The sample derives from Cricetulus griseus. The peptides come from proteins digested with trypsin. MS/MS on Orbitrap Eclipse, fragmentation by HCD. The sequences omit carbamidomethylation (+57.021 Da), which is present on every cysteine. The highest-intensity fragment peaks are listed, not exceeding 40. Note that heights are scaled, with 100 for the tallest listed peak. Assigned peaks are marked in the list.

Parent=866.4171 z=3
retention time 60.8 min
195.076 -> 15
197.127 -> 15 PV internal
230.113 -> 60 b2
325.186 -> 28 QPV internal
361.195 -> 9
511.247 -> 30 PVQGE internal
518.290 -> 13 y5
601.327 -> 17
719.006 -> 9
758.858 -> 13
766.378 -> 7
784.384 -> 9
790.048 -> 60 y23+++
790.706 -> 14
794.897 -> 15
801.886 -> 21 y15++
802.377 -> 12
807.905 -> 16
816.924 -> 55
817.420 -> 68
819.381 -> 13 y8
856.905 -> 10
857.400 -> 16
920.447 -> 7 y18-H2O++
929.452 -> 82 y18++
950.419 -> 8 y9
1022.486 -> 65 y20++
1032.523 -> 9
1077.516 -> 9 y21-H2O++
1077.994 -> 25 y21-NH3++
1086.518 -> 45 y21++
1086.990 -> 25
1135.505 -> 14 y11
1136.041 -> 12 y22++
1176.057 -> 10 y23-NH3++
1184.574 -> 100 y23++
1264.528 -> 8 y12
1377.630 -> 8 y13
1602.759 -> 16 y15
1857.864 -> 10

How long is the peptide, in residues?
Residues: 25.

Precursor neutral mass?
Take the m/z, subtract 1.00728, multiply what remains by 3, and you get 2596.229 Da.

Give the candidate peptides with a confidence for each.
TQPVQGEPSAPKLEGQMGEDGNSIK - 99%